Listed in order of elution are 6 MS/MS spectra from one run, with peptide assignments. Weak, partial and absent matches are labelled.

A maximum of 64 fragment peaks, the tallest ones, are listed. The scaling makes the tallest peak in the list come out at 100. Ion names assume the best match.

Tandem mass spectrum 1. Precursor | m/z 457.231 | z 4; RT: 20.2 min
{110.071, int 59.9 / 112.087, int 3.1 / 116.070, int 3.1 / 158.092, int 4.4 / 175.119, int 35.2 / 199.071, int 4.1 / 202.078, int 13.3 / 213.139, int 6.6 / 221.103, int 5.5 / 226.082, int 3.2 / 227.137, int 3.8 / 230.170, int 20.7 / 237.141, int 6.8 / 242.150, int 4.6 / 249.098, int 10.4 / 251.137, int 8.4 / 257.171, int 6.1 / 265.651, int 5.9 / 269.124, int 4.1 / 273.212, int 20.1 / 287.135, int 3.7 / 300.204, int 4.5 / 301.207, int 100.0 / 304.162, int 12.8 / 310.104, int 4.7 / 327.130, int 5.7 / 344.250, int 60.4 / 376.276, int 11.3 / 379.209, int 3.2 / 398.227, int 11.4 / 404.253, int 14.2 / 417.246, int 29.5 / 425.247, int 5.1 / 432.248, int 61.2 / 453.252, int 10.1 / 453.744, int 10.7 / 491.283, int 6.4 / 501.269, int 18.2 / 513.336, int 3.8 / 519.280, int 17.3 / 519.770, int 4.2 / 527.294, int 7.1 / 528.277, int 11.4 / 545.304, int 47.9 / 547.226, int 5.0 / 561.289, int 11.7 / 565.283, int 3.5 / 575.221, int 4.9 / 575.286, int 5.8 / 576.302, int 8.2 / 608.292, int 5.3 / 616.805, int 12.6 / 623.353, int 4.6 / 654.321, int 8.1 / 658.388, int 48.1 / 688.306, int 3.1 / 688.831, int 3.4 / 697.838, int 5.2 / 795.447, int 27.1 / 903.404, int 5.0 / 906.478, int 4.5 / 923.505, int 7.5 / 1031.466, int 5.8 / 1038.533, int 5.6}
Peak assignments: 175.119 y1 +R | 304.162 y2 +E | 417.246 y3 +L | 545.304 y4 +Q | 658.388 y5 +L | 795.447 y6 +H | 398.227 y6(2+) | 923.505 y7 +Q | 1038.533 y8 +D | 519.770 y8(2+) | 561.289 y9(2+) +T(-h2o) | 654.321 y11(2+) +GE | 697.838 y12(2+) +S | 301.207 b1 +(tmt)-A | 432.248 b2 +M | 519.280 b3 +S | 576.302 b4 +G | 903.404 b7 +ET(-h2o)D | 1031.466 b8 +Q | 158.092 y1-NH3 | 287.135 y2-NH3 | 527.294 y4-H2O | 528.277 y4-NH3 | 906.478 y7-NH3 | 453.252 y7-H2O(2+) | 453.744 y7-NH3(2+) | 616.805 y10-H2O(2+) | 688.831 y12-H2O(2+) | 501.269 b3-H2O | 273.212 a1 | 404.253 a2 | 491.283 a3 | 199.071 internal T(-h2o)D | 242.150 internal LQ | 327.130 internal T(-h2o)DQ | 379.209 internal QHL | 110.071 imm H | 112.087 imm R-NH3 | 230.170 tag ion
Assignment: (tmt)-AMSGET(-h2o)DQHLQLER
Match confidence: strong

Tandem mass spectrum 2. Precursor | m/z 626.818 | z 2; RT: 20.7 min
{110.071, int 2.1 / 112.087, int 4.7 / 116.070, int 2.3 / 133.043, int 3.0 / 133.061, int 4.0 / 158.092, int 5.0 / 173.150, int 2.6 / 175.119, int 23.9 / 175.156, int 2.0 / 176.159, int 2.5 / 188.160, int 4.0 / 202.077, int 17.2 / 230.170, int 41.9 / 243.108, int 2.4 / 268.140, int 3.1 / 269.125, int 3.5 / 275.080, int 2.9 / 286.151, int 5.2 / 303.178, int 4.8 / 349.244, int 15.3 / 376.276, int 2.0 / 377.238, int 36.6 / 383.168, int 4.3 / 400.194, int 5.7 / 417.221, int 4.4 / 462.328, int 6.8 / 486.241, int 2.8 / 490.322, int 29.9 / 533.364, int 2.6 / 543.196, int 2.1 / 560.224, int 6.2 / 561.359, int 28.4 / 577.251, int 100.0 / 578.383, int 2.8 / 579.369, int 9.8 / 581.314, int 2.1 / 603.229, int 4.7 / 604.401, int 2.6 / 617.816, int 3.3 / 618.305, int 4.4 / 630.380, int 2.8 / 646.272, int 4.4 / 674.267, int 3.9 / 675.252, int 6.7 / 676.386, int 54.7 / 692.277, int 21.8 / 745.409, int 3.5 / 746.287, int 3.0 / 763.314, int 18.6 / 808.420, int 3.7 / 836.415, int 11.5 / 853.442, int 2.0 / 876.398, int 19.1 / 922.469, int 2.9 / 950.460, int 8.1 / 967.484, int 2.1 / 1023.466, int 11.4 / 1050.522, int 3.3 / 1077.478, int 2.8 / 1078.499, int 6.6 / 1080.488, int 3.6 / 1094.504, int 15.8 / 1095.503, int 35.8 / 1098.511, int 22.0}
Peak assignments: 175.119 y1 +R | 303.178 y2 +Q | 417.221 y3 +N | 577.251 y4 +C(cam) | 692.277 y5 +N(deam) | 763.314 y6 +A | 876.398 y7 +I | 377.238 b1 +(tmt)-F | 490.322 b2 +I | 561.359 b3 +A | 676.386 b4 +N(deam) | 836.415 b5 +C(cam) | 950.460 b6 +N | 158.092 y1-NH3 | 286.151 y2-NH3 | 400.194 y3-NH3 | 560.224 y4-NH3 | 675.252 y5-NH3 | 746.287 y6-NH3 | 349.244 a1 | 462.328 a2 | 533.364 a3 | 808.420 a5 | 922.469 a6 | 617.816 precursor-H2O(2+) | 618.305 precursor-NH3(2+) | 243.108 internal NQ | 275.080 internal C(cam)N | 112.087 imm R-NH3 | 133.043 imm C(cam) | 230.170 tag ion
Assignment: (tmt)-FIAN(deam)C(cam)NQR
Match confidence: very strong

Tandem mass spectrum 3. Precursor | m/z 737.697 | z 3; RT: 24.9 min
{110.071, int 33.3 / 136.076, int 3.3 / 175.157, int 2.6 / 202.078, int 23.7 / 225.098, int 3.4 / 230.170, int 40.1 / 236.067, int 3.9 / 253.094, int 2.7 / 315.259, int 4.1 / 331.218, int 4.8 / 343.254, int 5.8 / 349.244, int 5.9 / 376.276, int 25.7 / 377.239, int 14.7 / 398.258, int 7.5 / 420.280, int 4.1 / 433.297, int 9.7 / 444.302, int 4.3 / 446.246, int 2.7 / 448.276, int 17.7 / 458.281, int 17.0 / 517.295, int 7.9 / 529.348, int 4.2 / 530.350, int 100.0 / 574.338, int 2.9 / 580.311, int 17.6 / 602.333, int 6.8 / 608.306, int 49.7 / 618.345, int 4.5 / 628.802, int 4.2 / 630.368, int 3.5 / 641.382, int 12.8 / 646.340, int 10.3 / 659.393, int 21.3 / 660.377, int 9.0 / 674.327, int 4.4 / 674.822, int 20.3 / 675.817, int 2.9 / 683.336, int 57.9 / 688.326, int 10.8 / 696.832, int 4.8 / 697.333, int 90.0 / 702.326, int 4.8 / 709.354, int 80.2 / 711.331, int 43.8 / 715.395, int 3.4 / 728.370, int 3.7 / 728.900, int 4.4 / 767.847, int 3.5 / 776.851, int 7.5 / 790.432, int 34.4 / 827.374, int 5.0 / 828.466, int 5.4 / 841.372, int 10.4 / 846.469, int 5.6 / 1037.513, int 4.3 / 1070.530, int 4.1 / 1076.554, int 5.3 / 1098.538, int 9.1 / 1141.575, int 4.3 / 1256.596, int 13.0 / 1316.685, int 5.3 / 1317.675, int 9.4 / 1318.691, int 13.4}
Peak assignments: 376.276 y1 +K(tmt) | 433.297 y2 +G | 530.350 y3 +P | 659.393 y4 +E | 790.432 y5 +M | 331.218 b1 +(tmt)-T | 444.302 b2 +I | 660.377 b4 +SE | 711.331 b10(2+) | 776.851 b11(2+) +M | 841.372 b12(2+) +E | 641.382 y4-H2O | 1256.596 y9-H2O | 628.802 y9-H2O(2+) | 702.326 b10-H2O(2+) | 767.847 b11-H2O(2+) | 110.071 imm H | 136.076 imm Y | 230.170 tag ion
Assignment: (tmt)-TISEYNAD(-h2o)H(ox)YMEPGK(tmt)
Match confidence: weak
Also possible: (tmt)-TISEYNAD(-h2o)HYM(ox)EPGK(tmt) (very weak)
The site of the modification is ambiguous.

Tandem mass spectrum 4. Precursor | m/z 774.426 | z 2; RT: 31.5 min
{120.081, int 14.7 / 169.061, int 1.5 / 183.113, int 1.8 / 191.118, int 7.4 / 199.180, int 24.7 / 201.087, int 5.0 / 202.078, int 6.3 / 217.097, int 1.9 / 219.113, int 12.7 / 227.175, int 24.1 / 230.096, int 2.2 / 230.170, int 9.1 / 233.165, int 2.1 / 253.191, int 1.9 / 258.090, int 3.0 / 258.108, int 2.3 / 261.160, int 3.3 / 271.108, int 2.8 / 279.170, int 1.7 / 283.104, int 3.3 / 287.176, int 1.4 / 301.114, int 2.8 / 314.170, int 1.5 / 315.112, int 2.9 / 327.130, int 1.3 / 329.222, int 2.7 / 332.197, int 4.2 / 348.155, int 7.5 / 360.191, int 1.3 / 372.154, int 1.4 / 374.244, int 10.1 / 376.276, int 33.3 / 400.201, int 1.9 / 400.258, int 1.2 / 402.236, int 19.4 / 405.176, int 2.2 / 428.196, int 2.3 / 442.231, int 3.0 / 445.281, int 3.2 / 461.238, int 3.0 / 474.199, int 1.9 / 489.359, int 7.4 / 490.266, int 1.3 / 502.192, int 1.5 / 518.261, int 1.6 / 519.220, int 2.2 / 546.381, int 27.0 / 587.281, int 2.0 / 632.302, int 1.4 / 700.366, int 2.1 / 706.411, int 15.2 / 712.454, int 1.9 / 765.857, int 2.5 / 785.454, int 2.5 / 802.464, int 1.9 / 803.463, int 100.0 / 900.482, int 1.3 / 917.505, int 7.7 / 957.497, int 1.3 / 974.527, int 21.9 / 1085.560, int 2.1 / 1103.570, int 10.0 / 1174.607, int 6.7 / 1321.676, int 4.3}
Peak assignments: 376.276 y1 +K(tmt) | 489.359 y2 +I | 546.381 y3 +G | 706.411 y4 +C(cam) | 803.463 y5 +P | 917.505 y6 +N | 974.527 y7 +G | 1103.570 y8 +E | 1174.607 y9 +A | 1321.676 y10 +F | 227.175 b2 +LI | 374.244 b3 +F | 445.281 b4 +A | 900.482 y6-NH3 | 957.497 y7-NH3 | 1085.560 y8-H2O | 199.180 a2 | 191.118 internal FA-CO | 201.087 internal AE | 219.113 internal FA | 230.096 internal PC(cam)-CO | 233.165 internal IF-CO | 258.090 internal PC(cam) | 258.108 internal AEG | 261.160 internal IF | 283.104 internal EGN-H2O | 301.114 internal EGN | 315.112 internal PC(cam)G | 332.197 internal IFA | 348.155 internal FAE | 372.154 internal AEGN | 405.176 internal FAEG | 428.196 internal PC(cam)GI | 461.238 internal IFAE | 120.081 imm F | 230.170 tag ion
Assignment: LIFAEGNPC(cam)GIK(tmt)
Match confidence: very strong

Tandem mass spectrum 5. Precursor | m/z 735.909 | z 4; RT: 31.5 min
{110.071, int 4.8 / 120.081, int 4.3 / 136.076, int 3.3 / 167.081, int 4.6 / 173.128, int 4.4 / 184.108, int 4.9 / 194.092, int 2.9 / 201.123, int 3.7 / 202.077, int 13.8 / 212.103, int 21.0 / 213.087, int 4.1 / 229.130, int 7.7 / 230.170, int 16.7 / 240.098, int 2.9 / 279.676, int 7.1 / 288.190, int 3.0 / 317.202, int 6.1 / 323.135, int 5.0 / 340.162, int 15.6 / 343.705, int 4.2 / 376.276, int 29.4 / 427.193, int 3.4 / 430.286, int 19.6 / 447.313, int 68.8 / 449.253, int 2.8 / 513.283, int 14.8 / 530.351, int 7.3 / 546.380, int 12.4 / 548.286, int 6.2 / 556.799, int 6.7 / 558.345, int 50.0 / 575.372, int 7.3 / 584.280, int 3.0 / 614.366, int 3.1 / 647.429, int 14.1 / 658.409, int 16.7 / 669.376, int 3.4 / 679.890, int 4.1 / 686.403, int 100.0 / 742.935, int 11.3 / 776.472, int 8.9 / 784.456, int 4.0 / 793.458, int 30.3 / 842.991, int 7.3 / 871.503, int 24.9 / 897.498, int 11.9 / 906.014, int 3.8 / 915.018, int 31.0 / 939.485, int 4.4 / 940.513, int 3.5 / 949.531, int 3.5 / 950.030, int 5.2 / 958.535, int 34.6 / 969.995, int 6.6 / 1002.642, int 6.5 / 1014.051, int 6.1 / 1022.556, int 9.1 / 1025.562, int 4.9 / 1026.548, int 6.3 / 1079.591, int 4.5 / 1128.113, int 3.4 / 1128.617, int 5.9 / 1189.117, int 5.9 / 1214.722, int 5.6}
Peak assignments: 376.276 y1 +K(tmt) | 447.313 y2 +A | 546.380 y3 +V | 647.429 y4 +T | 776.472 y5 +E | 1002.642 y7 +LI | 1214.722 y9 +PD | 742.935 y12(2+) +GGR | 793.458 y13(2+) +T | 842.991 y14(2+) +V | 871.503 y15(2+) +G | 915.018 y16(2+) +S | 958.535 y17(2+) +S | 1022.556 y18(2+) +Q | 1079.591 y19(2+) +N | 1128.113 y20(2+) +P | 317.202 b1 +(tmt)-S | 430.286 b2 +L | 558.345 b3 +Q | 686.403 b4 +Q | 897.498 b6 +PN | 1025.562 b7 +Q | 969.995 b17(2+) | 784.456 y13-H2O(2+) | 906.014 y16-H2O(2+) | 949.531 y17-H2O(2+) | 950.030 y17-NH3(2+) | 1014.051 y18-NH3(2+) | 669.376 b4-NH3 | 1189.117 b21-H2O(2+) | 530.351 a3 | 658.409 a4 | 173.128 internal VT-CO | 184.108 internal PN-CO | 201.123 internal VT | 212.103 internal PN | 213.087 internal PD | 340.162 internal QPN | 427.193 internal PNQS | 230.170 tag ion | 1128.617 y20(2+)+i
Assignment: (tmt)-SLQQPNQSSGVTGGRPDLIETVAK(tmt)
Match confidence: very strong

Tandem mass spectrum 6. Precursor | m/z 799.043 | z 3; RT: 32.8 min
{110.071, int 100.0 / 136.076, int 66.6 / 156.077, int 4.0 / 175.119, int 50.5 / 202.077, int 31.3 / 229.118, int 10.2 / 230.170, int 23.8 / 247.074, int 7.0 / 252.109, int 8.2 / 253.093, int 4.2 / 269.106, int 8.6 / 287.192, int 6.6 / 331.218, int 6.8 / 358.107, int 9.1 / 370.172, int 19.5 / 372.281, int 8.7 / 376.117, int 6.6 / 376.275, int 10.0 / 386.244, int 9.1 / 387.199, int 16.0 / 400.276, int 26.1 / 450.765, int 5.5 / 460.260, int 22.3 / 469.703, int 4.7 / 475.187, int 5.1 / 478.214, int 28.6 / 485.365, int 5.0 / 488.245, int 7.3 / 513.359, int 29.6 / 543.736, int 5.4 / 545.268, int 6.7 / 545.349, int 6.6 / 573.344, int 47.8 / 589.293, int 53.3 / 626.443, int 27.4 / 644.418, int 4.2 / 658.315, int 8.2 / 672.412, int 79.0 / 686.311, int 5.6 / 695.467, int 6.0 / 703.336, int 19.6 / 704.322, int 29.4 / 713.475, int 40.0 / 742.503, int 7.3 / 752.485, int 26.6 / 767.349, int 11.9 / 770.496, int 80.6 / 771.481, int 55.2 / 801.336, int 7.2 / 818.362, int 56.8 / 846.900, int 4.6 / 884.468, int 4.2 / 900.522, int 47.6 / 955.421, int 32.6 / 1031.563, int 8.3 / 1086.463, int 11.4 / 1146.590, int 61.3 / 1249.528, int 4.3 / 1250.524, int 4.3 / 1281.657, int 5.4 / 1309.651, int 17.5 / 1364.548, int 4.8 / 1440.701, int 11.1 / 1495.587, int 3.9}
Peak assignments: 175.119 y1 +R | 387.199 y3 +PD | 488.245 y4 +T | 589.293 y5 +T | 704.322 y6 +N(deam) | 818.362 y7 +N | 955.421 y8 +H | 478.214 y8(2+) | 1086.463 y9 +M | 543.736 y9(2+) | 1249.528 y10 +Y | 1364.548 y11 +D | 1495.587 y12 +M | 331.218 b1 +(tmt)-T | 460.260 b2 +E | 573.344 b3 +I | 672.412 b4 +V | 771.481 b5 +V | 900.522 b6 +E | 1031.563 b7 +M | 1146.590 b8 +D | 1309.651 b9 +Y | 1440.701 b10 +M | 370.172 y3-NH3 | 686.311 y6-H2O | 801.336 y7-NH3 | 469.703 y8-NH3(2+) | 545.349 a3 | 644.418 a4 | 1281.657 a9 | 229.118 internal VE | 247.074 internal MD | 252.109 internal HN | 269.106 internal MH | 358.107 internal EMD-H2O | 376.117 internal EMD | 475.187 internal VEMD | 110.071 imm H | 136.076 imm Y | 230.170 tag ion | 1250.524 y10+i
Assignment: (tmt)-TEIVVEMDYMHNN(deam)TTPDR
Match confidence: weak
Also possible: (tmt)-TEIVVEMDYMHN(deam)NTTPDR (weak)
The site of the modification is ambiguous.

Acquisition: In terms of species, the sample is from Chryseobacterium sp. P567. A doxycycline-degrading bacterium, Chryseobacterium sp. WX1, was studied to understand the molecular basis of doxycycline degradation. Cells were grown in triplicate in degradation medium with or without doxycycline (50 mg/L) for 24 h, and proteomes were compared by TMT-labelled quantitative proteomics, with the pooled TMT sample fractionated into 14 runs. Recorded for this sample: strain: WX1; material: cells; time: 24 h; medium: doxycycline degradation medium. Proteolysis was carried out with trypsin. Spectra were acquired by HCD fragmentation; the instrument was Orbitrap Exploris 480.